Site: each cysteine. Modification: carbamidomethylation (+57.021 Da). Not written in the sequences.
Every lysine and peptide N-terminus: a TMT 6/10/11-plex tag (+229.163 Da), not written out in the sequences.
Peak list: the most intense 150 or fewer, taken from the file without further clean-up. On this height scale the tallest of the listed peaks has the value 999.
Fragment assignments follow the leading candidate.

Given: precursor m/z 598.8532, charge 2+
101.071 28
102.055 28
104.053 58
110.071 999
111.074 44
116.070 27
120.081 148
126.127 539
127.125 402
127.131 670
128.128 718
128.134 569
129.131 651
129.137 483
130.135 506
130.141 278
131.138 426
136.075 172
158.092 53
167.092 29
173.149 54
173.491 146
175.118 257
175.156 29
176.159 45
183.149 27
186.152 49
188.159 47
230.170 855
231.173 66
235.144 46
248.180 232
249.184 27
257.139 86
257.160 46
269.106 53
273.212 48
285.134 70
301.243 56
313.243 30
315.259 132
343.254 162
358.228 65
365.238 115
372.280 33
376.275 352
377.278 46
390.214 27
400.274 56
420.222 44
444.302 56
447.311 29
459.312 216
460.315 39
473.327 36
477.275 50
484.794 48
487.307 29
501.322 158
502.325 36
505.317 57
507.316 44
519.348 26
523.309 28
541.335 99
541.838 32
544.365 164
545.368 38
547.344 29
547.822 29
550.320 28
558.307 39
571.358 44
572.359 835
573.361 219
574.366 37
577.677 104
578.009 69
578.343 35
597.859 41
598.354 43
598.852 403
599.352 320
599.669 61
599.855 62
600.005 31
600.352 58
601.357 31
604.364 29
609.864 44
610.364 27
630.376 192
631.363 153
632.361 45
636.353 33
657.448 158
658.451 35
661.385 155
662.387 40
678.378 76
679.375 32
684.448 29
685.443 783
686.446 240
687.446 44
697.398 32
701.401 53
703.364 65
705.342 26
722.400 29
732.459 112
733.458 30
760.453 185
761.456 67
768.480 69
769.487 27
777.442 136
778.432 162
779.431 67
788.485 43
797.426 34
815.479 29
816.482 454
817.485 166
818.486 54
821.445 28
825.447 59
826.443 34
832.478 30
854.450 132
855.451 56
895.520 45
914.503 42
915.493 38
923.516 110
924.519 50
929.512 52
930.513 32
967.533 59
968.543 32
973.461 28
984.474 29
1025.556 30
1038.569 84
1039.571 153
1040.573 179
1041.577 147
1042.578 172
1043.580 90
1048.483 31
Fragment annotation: 175.118 is y(1), 797.426 is y(7), 854.450 is y(8), 343.254 is b(1), 400.274 is b(2), 547.344 is b(3), 604.364 is b(4), 661.385 is b(5), 760.453 is b(6), 923.516 is b(7), 158.092 is y(1)-NH3, 257.160 is y(2)-NH3, 420.222 is y(3)-NH3, 315.259 is a(1), 372.280 is a(2), 519.348 is a(3), 732.459 is a(6), 895.520 is a(7), 598.852 is parent(2+), 120.081 is immonium F, 136.075 is immonium Y, 230.170 is whole tag, 126.127 is reporter ion, 127.125 is reporter ion, 127.131 is reporter ion, 128.128 is reporter ion, 128.134 is reporter ion, 129.131 is reporter ion, 129.137 is reporter ion, 130.135 is reporter ion, 130.141 is reporter ion, 131.138 is reporter ion, 231.173 is whole tag 13C, 599.352 is parent(2+) 13C, 599.855 is parent(2+) 13C2, 600.352 is parent(2+) 13C3, 662.387 is b(5) 13C, 733.458 is a(6) 13C, 761.456 is b(6) 13C, 855.451 is y(8) 13C, 924.519 is b(7) 13C
Top hit: LGFGGVYVR (99%)
Mods: only the fixed ones
Share of listed intensity explained: 47%
Backbone bonds with an ion: 8 of 8
Species: Sus scrofa
Order not shown by the fragments: none
Likely co-fragmented peptide: LTGAIMHFGNM(ox)K [z=3] - 376.275 is y(1), 444.302 is b(2), 501.322 is b(3), 523.309 is y(2), 572.359 is b(4), 685.443 is b(5), 816.482 is b(6)

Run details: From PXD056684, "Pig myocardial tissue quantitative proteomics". Sample: Sus scrofa domesticus. The sample: strain: Large White; material: myocardial tissue. Cleaved with trypsin. Instrument used: Orbitrap Fusion. Fragmentation used: HCD.